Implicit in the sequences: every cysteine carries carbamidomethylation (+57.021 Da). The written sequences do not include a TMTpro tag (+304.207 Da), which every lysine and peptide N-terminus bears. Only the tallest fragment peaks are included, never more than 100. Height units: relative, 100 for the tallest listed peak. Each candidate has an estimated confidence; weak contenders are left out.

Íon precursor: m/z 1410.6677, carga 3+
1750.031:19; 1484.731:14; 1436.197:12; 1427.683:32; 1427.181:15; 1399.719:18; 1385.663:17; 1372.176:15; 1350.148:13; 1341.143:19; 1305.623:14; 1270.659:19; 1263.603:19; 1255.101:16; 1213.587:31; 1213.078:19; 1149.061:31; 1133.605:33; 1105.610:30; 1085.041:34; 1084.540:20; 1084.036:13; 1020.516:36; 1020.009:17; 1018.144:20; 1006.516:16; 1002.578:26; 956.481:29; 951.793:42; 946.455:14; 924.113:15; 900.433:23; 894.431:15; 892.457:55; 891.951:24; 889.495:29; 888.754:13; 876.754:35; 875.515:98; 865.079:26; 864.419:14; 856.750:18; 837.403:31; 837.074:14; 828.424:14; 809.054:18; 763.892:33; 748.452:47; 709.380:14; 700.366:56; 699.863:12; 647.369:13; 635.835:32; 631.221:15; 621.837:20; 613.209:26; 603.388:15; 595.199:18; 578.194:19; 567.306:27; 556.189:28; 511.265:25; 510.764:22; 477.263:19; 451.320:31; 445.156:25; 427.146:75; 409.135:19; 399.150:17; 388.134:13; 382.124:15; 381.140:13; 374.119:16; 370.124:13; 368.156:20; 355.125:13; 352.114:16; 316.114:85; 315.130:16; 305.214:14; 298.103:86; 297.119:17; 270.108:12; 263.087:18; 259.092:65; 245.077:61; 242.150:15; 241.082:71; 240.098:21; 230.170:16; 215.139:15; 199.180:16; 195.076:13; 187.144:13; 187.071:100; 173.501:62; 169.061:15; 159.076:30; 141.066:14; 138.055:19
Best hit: RAACEQLHQQQQQQQEETTAATLLLQGEEEGEED (fairly high)
Mods: only the fixed ones
Intensity explained: 38%
Bond coverage: 14 of 33
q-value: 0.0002
Neutral mass: 4228.981 Da
Residues the ladder does not order: R1-A3, C4-E5, T19-E29, E30-E32, E33-D34
Assignments: 263.087 [y2], 578.194 [y5], 603.388 [b3], 892.457 [b5], 1020.516 [b6], 510.764 [b6(2+)], 1133.605 [b7], 567.306 [b7(2+)], 1270.659 [b8], 635.835 [b8(2+)], 699.863 [b9(2+)], 763.892 [b10(2+)], 891.951 [b12(2+)], 1020.009 [b14(2+)], 1084.036 [b15(2+)], 1213.078 [b17(2+)], 1263.603 [b18(2+)], 245.077 [y2-H2O], 374.119 [y3-H2O], 1255.101 [b18-NH3(2+)], 1305.623 [b19-NH3(2+)], 1341.143 [b20-NH3(2+)], 1427.181 [b22-NH3(2+)], 1105.610 [a7], 297.119 [QGE-H2O internal], 298.103 [GEE-H2O internal], 315.130 [QGE internal], 316.114 [GEE internal], 370.124 [EEE-H2O internal], 388.134 [EEE internal], 445.156 [GEEE internal], 305.214 [tag ion], 511.265 [b6(2+) 13C], 1084.540 [b15(2+) 13C], 1085.041 [b15(2+) 13C2], 1213.587 [b17(2+) 13C], 1427.683 [b22-NH3(2+) 13C]

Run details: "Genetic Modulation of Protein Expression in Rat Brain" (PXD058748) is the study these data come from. The sample is from Rattus norvegicus. The sample: material: whole brain. Proteins were proteolysed with trypsin. Run on Orbitrap Fusion, fragmented with HCD.